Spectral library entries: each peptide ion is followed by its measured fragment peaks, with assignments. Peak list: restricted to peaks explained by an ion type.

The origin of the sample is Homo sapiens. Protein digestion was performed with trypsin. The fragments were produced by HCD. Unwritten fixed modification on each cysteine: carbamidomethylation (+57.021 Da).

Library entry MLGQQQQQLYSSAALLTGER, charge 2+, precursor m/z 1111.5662
175.12	15	y1
217.14	15	a2
245.13	14	b2
257.12	18	int(QQ)
314.14	9	int(GQQ)
361.18	31	y3
430.21	17	b4
462.23	68	y4
541.25	9	b5-NH3
558.27	20	b5
575.31	70	y5
669.30	8	b6-NH3
686.33	10	b6
688.40	34	y6
759.44	32	y7
797.36	10	b7-NH3
814.39	18	b7
830.47	25	y8
887.96	12	y16-H2O^2
917.50	36	y9
925.41	10	b8-NH3
942.44	11	b8
1004.54	90	y10
1038.50	8	b9-NH3
1055.53	13	b9
1167.60	100	y11
1280.68	55	y12
1408.74	44	y13
1519.77	11	y14-NH3
1536.80	35	y14
1664.87	23	y15
Reliability: high

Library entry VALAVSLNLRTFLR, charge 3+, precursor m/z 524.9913
143.12	28	a2
157.13	12	int(AL-CO)
171.11	35	b2
175.12	13	y1
185.13	12	int(AL)
256.17	4	int(ALA)
284.20	11	b3
327.24	2	a4
355.23	4	b4
451.76	2	y7-NH3^2
516.82	6	y8^2
536.32	3	y4
560.34	39	y9^2
600.87	2	y10-H2O^2
601.36	2	y10-NH3^2
609.87	69	y10^2
636.38	2	y11-H2O^2
636.88	2	y11-NH3^2
645.39	100	y11^2
675.39	2	y5-NH3
692.92	2	y12-H2O^2
693.42	3	y12-NH3^2
701.93	97	y12^2
737.45	45	y13^2
788.48	2	y6-NH3
902.51	6	y7-NH3
1015.61	2	y8-NH3
1102.63	7	y9-NH3
Reliability: high

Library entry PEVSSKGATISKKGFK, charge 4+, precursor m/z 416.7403
129.10	100	y1-H2O
130.09	13	y1-NH3
147.11	14	y1
199.11	21	a2
227.10	36	b2
230.11	6	int(GAT)
326.17	10	b3
351.20	14	y3
358.21	9	int(KGAT)
420.21	7	b9-H2O^2
454.78	7	y8^2
461.28	5	y4-H2O
462.27	26	y4-NH3
479.30	9	y4
509.80	6	y10-H2O^2
518.81	14	y10^2
607.39	5	y5
660.88	5	y13-H2O^2
669.89	7	y13^2
694.42	20	y6
Reliability: high

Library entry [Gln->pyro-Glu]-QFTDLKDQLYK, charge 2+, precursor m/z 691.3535
129.10	78	y1-H2O
130.09	42	y1-NH3
136.08	75	Y immonium
147.11	82	y1
217.08	21	int(TD)
231.11	21	a2
244.09	15	int(DQ)
259.11	16	b2
292.17	14	y2-H2O
310.18	100	y2
342.14	16	b3-H2O
357.18	19	int(DQL)
360.16	22	b3
423.26	17	y3
454.27	71	y7^2
457.17	38	b4-H2O
475.18	89	b4
485.27	33	int(LKDQ)
511.78	19	y8^2
534.29	14	y4-NH3
551.32	31	y4
562.30	22	y9^2
588.27	18	b5
648.34	18	y5-H2O
666.34	80	y5
682.35	17	parent-H2O^2
682.85	21	parent-H2O^2 isotope
794.44	84	y6
813.37	13	b7-H2O
831.39	37	b7
907.53	46	y7
959.44	50	b8
1022.55	22	y8
Reliability: high

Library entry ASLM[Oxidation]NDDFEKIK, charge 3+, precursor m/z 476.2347
120.08	43	F immonium
129.10	100	y1-H2O
130.09	40	y1-NH3
131.08	16	a2
147.11	42	y1
159.08	11	b2
254.15	9	b3-H2O
260.20	14	y2
388.29	10	y3
517.33	9	y4
546.27	8	y9-CH4SO^2
546.78	9	y9-CH4SO^2 isotope
578.27	10	y9^2
664.40	12	y5
779.43	9	y6
894.46	7	y7
1008.50	12	y8
Reliability: high